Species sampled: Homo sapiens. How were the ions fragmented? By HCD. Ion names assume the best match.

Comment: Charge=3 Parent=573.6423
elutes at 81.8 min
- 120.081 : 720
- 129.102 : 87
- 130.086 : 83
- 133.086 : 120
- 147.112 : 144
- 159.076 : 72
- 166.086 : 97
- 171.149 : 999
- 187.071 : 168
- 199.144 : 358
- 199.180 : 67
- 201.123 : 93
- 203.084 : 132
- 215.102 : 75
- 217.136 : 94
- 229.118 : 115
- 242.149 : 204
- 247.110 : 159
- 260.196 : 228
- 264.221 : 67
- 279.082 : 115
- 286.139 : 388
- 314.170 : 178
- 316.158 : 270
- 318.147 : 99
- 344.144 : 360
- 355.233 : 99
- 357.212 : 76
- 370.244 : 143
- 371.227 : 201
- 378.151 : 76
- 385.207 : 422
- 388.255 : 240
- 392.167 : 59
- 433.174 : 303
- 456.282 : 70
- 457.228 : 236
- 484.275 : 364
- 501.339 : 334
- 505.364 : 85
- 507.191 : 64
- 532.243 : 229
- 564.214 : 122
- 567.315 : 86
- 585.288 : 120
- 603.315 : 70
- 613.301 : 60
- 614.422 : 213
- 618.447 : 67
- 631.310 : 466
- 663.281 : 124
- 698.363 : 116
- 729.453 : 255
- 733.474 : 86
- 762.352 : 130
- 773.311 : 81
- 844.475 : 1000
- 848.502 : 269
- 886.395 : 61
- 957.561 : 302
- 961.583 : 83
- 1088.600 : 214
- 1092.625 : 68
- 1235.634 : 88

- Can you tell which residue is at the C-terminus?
  Lysine, K.

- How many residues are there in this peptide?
  The peptide has 15 residues.

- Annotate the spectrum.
  147.112 [y1], 260.196 [y2], 388.255 [y3], 501.339 [y4], 614.422 [y5], 729.453 [y6], 844.475 [y7], 957.561 [y8], 1088.600 [y9], 1235.634 [y10], 199.144 [b2], 314.170 [b3], 385.207 [b4], 484.275 [b5], 631.310 [b6], 762.352 [b7], 129.102 [y1-H2O], 130.086 [y1-NH3], 370.244 [y3-H2O], 371.227 [y3-NH3], 567.315 [b6-CH4SO], 613.301 [b6-H2O], 171.149 [a2], 357.212 [a4], 456.282 [a5], 603.315 [a6], 159.076 [int DA-CO], 187.071 [int DA], 201.123 [int LD-CO], 215.102 [int VD], 229.118 [int LD], 242.149 [int LQ], 247.110 [int VM(ox)], 279.082 [int M(ox)M], 286.139 [int VDA], 318.147 [int AVM(ox)], 344.144 [int LDD], 355.233 [int LLQ], 378.151 [int VM(ox)M], 392.167 [int M(ox)ML], 433.174 [int DAVM(ox)], 457.228 [int LDDL], 507.191 [int M(ox)MLD]

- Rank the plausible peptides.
  VVDAVM(ox)MLDDLLQLK (99%)

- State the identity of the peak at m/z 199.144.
  m/z 199.144 = b2; the first 2 residues (VV), charge 1+.

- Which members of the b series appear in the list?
  b2, b3, b4, b5, b6 and b7.

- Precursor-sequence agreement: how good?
  Error +3.3 ppm vs. calculated m/z 573.6404.

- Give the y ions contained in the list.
  y1, y2, y3, y4, y5, y6, y7, y8, y9 and y10.